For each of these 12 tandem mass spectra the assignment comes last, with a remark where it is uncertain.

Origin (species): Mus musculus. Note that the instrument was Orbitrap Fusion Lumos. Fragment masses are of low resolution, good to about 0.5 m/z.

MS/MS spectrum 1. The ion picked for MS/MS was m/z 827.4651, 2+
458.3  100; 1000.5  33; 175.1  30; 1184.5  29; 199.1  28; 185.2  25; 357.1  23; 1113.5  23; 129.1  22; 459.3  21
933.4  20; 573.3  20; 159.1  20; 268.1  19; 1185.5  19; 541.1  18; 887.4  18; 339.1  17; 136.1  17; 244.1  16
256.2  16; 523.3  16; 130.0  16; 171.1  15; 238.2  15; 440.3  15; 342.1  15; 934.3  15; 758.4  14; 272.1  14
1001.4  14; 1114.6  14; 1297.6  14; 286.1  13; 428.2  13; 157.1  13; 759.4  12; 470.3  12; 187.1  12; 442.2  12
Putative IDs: no peptide assigned

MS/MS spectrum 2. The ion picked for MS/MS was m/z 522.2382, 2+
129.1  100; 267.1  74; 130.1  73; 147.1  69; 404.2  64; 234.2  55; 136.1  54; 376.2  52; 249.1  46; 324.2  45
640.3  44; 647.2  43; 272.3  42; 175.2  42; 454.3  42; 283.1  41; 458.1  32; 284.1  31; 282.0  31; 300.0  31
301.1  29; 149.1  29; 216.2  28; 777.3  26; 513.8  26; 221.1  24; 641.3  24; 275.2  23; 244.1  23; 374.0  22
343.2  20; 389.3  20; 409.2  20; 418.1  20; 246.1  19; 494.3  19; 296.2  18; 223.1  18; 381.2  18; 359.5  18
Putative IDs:
1. KST[Phospho]GWSAAR [probable]
2. KS[Phospho]TGWSAAR [unlikely]
Too few site-determining ions to place the modification firmly.
Matched intensity: 26%; Protein: C-type lectin domain family 4 member F (Clec4f, P70194)
Ions assigned (first sequence):
129.1  100 = ?; 267.1  74 = ?; 130.1  73 = ?; 147.1  69 = ?; 404.2  64 = y_4; 234.2  55 = ?; 136.1  54 = ?; 376.2  52 = ?; 249.1  46 = ?; 324.2  45 = y_6^2
640.3  44 = b_5; 647.2  43 = y_6; 272.3  42 = ?; 175.2  42 = y_1; 454.3  42 = b_4; 283.1  41 = ?; 458.1  32 = y_8^2; 284.1  31 = ?; 282.0  31 = ?; 300.0  31 = ?
301.1  29 = ?; 149.1  29 = ?; 216.2  28 = b_2; 777.3  26 = ?; 513.8  26 = ?; 221.1  24 = ?; 641.3  24 = b_5 M+1; 275.2  23 = ?; 244.1  23 = ?; 374.0  22 = ?
343.2  20 = ?; 389.3  20 = ?; 409.2  20 = ?; 418.1  20 = ?; 246.1  19 = y_2; 494.3  19 = ?; 296.2  18 = ?; 223.1  18 = ?; 381.2  18 = ?; 359.5  18 = ?

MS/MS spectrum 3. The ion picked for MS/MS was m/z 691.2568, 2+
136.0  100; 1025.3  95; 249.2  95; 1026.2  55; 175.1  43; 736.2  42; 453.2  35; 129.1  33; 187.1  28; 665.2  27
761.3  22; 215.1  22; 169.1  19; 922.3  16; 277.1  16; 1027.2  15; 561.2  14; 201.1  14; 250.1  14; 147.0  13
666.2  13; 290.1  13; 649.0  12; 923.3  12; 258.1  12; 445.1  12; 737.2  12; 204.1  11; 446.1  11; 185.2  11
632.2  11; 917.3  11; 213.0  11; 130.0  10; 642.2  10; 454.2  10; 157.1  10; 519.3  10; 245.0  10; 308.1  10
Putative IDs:
1. Y[Phospho]ICGEAPDYDR [probable]
Matched intensity: 50%; Protein: Glutathione S-transferase Mu 5 (Gstm5, P48774)
Ions assigned:
136.0  100 = imm(Y); 1025.3  95 = y_9; 249.2  95 = ?; 1026.2  55 = y_9 M+1; 175.1  43 = y_1; 736.2  42 = y_6; 453.2  35 = y_3; 129.1  33 = ?; 187.1  28 = ?; 665.2  27 = y_5
761.3  22 = ?; 215.1  22 = ?; 169.1  19 = ?; 922.3  16 = y_8; 277.1  16 = ?; 1027.2  15 = ?; 561.2  14 = ?; 201.1  14 = ?; 250.1  14 = ?; 147.0  13 = ?
666.2  13 = y_5 M+1; 290.1  13 = y_2; 649.0  12 = ?; 923.3  12 = ?; 258.1  12 = ?; 445.1  12 = ?; 737.2  12 = y_6 M+1; 204.1  11 = ?; 446.1  11 = ?; 185.2  11 = ?
632.2  11 = ?; 917.3  11 = ?; 213.0  11 = ?; 130.0  10 = ?; 642.2  10 = ?; 454.2  10 = y_3 M+1; 157.1  10 = y_1-H2O; 519.3  10 = ?; 245.0  10 = ?; 308.1  10 = ?

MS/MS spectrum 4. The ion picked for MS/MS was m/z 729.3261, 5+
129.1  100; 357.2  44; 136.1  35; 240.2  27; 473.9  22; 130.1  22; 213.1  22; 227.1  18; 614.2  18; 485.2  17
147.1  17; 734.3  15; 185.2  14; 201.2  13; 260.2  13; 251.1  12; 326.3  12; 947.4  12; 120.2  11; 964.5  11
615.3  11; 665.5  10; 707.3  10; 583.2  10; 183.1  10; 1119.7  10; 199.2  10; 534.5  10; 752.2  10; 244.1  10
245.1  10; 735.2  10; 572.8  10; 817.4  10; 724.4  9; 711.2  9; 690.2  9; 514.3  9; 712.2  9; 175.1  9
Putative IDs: unassigned

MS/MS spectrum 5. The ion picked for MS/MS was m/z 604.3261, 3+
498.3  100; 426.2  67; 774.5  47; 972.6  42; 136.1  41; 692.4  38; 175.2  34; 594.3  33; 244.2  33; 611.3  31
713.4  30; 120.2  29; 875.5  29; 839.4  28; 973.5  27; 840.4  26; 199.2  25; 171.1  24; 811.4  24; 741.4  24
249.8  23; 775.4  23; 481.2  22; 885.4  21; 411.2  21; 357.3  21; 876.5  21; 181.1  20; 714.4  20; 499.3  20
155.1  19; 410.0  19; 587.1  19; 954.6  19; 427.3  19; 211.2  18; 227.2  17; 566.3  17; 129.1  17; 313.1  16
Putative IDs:
1. SRS[Phospho]LPAFPTYLPLIR [probable]
2. S[Phospho]RSLPAFPTYLPLIR [unlikely]
Too few site-determining ions to place the modification firmly.
Matched intensity: 74%; Protein: Lysosomal-trafficking regulator (Lyst, P97412)
Ions assigned (first sequence):
498.3  100 = y_4; 426.2  67 = b_4-H3PO4; 774.5  47 = y_6; 972.6  42 = y_8; 136.1  41 = imm(Y); 692.4  38 = b_6; 175.2  34 = y_1; 594.3  33 = b_6-H3PO4; 244.2  33 = b_2; 611.3  31 = y_5
713.4  30 = b_13-H3PO4^2; 120.2  29 = imm(F); 875.5  29 = y_7; 839.4  28 = b_7; 973.5  27 = y_8 M+1; 840.4  26 = ?; 199.2  25 = ?; 171.1  24 = ?; 811.4  24 = ?; 741.4  24 = b_7-H3PO4
249.8  23 = y_4^2; 775.4  23 = y_6 M+1; 481.2  22 = y_4-NH3; 885.4  21 = ?; 411.2  21 = b_3; 357.3  21 = ?; 876.5  21 = y_7 M+1; 181.1  20 = ?; 714.4  20 = ?; 499.3  20 = y_4 M+1
155.1  19 = ?; 410.0  19 = ?; 587.1  19 = ?; 954.6  19 = y_8-H2O; 427.3  19 = b_4-H3PO4 M+1; 211.2  18 = ?; 227.2  17 = b_2-NH3; 566.3  17 = ?; 129.1  17 = ?; 313.1  16 = b_3-H3PO4

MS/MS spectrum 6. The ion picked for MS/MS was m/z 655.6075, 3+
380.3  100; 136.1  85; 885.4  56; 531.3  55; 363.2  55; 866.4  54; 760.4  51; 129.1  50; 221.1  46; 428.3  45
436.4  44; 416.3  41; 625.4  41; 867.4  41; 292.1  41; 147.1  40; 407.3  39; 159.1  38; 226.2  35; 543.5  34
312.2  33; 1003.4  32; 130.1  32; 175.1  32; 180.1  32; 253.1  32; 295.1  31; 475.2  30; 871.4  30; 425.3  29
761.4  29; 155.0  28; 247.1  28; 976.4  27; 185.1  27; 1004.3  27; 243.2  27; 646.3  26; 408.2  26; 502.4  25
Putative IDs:
1. QNSLEY[Phospho]M[Oxidation]DQNDDRLK [possible]
2. QNS[Phospho]LEYM[Oxidation]DQNDDRLK [possible]
Too few site-determining ions to place the modification firmly.
Protein: Hepatic and glial cell adhesion molecule (Hepacam, Q640R3)
Ions assigned (first sequence):
380.3  100 = ?; 136.1  85 = ?; 885.4  56 = ?; 531.3  55 = y_4; 363.2  55 = ?; 866.4  54 = ?; 760.4  51 = y_6; 129.1  50 = y_1-H2O; 221.1  46 = ?; 428.3  45 = ?
436.4  44 = ?; 416.3  41 = y_3; 625.4  41 = ?; 867.4  41 = ?; 292.1  41 = ?; 147.1  40 = y_1; 407.3  39 = ?; 159.1  38 = ?; 226.2  35 = ?; 543.5  34 = ?
312.2  33 = b_3-H2O; 1003.4  32 = y_8; 130.1  32 = ?; 175.1  32 = ?; 180.1  32 = ?; 253.1  32 = ?; 295.1  31 = ?; 475.2  30 = ?; 871.4  30 = y_7-NH3; 425.3  29 = b_4-H2O
761.4  29 = y_6 M+1; 155.0  28 = ?; 247.1  28 = ?; 976.4  27 = ?; 185.1  27 = ?; 1004.3  27 = ?; 243.2  27 = b_2 or y_2-NH3; 646.3  26 = y_5; 408.2  26 = ?; 502.4  25 = y_8^2

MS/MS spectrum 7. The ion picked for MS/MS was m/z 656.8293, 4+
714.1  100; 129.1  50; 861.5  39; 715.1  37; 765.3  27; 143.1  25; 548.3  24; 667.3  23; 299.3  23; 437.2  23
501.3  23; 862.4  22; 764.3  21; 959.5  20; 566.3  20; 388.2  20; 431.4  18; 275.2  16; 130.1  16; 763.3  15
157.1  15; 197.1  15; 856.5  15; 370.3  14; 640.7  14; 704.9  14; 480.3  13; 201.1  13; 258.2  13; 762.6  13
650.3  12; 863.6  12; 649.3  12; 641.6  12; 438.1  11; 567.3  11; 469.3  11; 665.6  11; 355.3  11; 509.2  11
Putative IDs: no confident match

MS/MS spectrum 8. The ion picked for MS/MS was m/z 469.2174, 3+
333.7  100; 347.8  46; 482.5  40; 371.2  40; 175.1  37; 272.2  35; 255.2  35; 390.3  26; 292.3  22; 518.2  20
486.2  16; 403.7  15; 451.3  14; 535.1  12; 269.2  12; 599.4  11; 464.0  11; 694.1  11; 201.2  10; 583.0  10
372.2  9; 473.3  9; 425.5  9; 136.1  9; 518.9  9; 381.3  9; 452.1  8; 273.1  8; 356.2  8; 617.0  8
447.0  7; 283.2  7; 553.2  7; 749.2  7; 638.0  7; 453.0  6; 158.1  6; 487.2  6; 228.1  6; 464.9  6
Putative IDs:
1. AS[Phospho]YYEILDVPR [likely]
2. ASYY[Phospho]EILDVPR [unlikely]
3. ASY[Phospho]YEILDVPR [unlikely]
Too few site-determining ions to place the modification firmly.
Protein: DnaJ homolog subfamily B member 2 (Dnajb2, Q9QYI5)
Ions assigned (first sequence):
333.7  100 = ?; 347.8  46 = b_5^2; 482.5  40 = ?; 371.2  40 = y_3; 175.1  37 = y_1; 272.2  35 = y_2; 255.2  35 = ?; 390.3  26 = ?; 292.3  22 = ?; 518.2  20 = b_8^2
486.2  16 = y_4; 403.7  15 = ?; 451.3  14 = ?; 535.1  12 = ?; 269.2  12 = ?; 599.4  11 = y_5; 464.0  11 = ?; 694.1  11 = b_5; 201.2  10 = ?; 583.0  10 = ?
372.2  9 = y_3 M+1; 473.3  9 = ?; 425.5  9 = ?; 136.1  9 = imm(Y); 518.9  9 = b_9-H3PO4^2; 381.3  9 = ?; 452.1  8 = ?; 273.1  8 = ?; 356.2  8 = ?; 617.0  8 = ?
447.0  7 = ?; 283.2  7 = b_4^2; 553.2  7 = ?; 749.2  7 = ?; 638.0  7 = ?; 453.0  6 = ?; 158.1  6 = y_1-NH3; 487.2  6 = y_4 M+1; 228.1  6 = ?; 464.9  6 = ?

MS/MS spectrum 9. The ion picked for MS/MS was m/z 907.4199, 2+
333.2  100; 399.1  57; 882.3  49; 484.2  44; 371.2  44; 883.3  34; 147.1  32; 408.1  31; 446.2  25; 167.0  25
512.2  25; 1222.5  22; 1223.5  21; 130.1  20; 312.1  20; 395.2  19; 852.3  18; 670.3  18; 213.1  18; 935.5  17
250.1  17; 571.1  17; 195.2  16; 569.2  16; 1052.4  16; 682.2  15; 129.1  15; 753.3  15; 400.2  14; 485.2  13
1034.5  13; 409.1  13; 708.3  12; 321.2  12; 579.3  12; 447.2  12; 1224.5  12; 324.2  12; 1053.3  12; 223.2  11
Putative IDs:
1. GFGHIGIAVPDVYS[Phospho]ACK [probable]
2. GFGHIGIAVPDVY[Phospho]SACK [unlikely]
Too few site-determining ions to place the modification firmly.
Matched intensity: 40%; Protein: Lactoylglutathione lyase (Glo1, Q9CPU0)
Ions assigned (first sequence):
333.2  100 = ?; 399.1  57 = b_4; 882.3  49 = ?; 484.2  44 = a_5; 371.2  44 = a_4; 883.3  34 = ?; 147.1  32 = y_1; 408.1  31 = ?; 446.2  25 = ?; 167.0  25 = ?
512.2  25 = b_5; 1222.5  22 = ?; 1223.5  21 = ?; 130.1  20 = y_1-NH3; 312.1  20 = ?; 395.2  19 = ?; 852.3  18 = b_9; 670.3  18 = ?; 213.1  18 = ?; 935.5  17 = ?
250.1  17 = y_2; 571.1  17 = ?; 195.2  16 = ?; 569.2  16 = b_6; 1052.4  16 = ?; 682.2  15 = b_7; 129.1  15 = y_1-H2O; 753.3  15 = b_8; 400.2  14 = b_4 M+1; 485.2  13 = ?
1034.5  13 = y_10-H3PO4; 409.1  13 = ?; 708.3  12 = y_13^2; 321.2  12 = y_3; 579.3  12 = ?; 447.2  12 = ?; 1224.5  12 = ?; 324.2  12 = ?; 1053.3  12 = ?; 223.2  11 = ?

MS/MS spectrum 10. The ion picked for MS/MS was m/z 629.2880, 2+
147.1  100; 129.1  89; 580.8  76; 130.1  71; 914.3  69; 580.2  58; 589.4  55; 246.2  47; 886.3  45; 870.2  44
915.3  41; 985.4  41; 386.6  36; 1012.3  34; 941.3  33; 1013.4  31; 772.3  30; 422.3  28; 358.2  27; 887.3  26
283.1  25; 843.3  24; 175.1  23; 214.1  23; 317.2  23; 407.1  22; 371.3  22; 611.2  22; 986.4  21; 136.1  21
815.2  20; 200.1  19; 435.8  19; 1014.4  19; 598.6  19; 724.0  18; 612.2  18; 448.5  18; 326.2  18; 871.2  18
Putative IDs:
1. RGS[Phospho]ETMAGAAVK [likely]
2. RGSET[Phospho]MAGAAVK [unlikely]
Too few site-determining ions to place the modification firmly.
Protein: NAD(P)H-hydrate epimerase (Naxe, Q8K4Z3)
Ions assigned (first sequence):
147.1  100 = y_1; 129.1  89 = a_1; 580.8  76 = precursor-H3PO4^2; 130.1  71 = ?; 914.3  69 = ?; 580.2  58 = ?; 589.4  55 = ?; 246.2  47 = y_2; 886.3  45 = ?; 870.2  44 = b_8
915.3  41 = ?; 985.4  41 = ?; 386.6  36 = b_8-H3PO4^2; 1012.3  34 = b_10; 941.3  33 = b_9; 1013.4  31 = ?; 772.3  30 = b_8-H3PO4; 422.3  28 = b_9-H3PO4^2; 358.2  27 = b_7-H3PO4^2; 887.3  26 = ?
283.1  25 = b_3-H3PO4; 843.3  24 = b_9-H3PO4; 175.1  23 = ?; 214.1  23 = b_2; 317.2  23 = y_3; 407.1  22 = b_7^2; 371.3  22 = y_4-NH3; 611.2  22 = b_5; 986.4  21 = ?; 136.1  21 = ?
815.2  20 = ?; 200.1  19 = ?; 435.8  19 = b_8^2; 1014.4  19 = ?; 598.6  19 = ?; 724.0  18 = ?; 612.2  18 = ?; 448.5  18 = ?; 326.2  18 = ?; 871.2  18 = b_8 M+1

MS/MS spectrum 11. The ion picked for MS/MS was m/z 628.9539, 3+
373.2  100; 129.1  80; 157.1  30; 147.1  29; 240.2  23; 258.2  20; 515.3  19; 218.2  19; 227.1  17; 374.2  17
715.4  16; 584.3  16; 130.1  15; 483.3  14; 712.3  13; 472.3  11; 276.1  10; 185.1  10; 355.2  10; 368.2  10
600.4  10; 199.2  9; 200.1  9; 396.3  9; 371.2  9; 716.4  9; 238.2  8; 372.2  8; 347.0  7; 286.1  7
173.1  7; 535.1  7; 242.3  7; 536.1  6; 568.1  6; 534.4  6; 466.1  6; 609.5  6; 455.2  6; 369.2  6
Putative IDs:
1. SPGEAKS[Phospho]PAAVKS[Phospho]PAEAK [confident]
Matched intensity: 41%; Protein: Neurofilament heavy polypeptide (Nefh, P19246)
Ions assigned:
373.2  100 = ?; 129.1  80 = y_1-H2O; 157.1  30 = a_2; 147.1  29 = y_1; 240.2  23 = ?; 258.2  20 = y_5^2; 515.3  19 = y_5; 218.2  19 = y_2; 227.1  17 = ?; 374.2  17 = ?
715.4  16 = ?; 584.3  16 = y_6-H3PO4; 130.1  15 = ?; 483.3  14 = ?; 712.3  13 = y_7-H3PO4; 472.3  11 = ?; 276.1  10 = ?; 185.1  10 = b_2; 355.2  10 = ?; 368.2  10 = ?
600.4  10 = ?; 199.2  9 = ?; 200.1  9 = ?; 396.3  9 = ?; 371.2  9 = b_4; 716.4  9 = ?; 238.2  8 = ?; 372.2  8 = ?; 347.0  7 = ?; 286.1  7 = ?
173.1  7 = ?; 535.1  7 = ?; 242.3  7 = ?; 536.1  6 = ?; 568.1  6 = ?; 534.4  6 = ?; 466.1  6 = ?; 609.5  6 = y_12-H3PO4^2; 455.2  6 = y_8^2; 369.2  6 = ?

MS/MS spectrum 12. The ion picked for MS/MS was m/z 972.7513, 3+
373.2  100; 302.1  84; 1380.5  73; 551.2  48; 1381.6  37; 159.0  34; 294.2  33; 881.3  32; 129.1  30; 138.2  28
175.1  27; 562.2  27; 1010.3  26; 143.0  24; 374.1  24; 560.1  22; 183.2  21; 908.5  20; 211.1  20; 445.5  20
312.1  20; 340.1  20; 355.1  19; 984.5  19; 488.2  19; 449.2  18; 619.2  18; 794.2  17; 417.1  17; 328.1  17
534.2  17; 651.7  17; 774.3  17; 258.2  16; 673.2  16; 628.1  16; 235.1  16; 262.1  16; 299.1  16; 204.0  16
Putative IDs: unidentified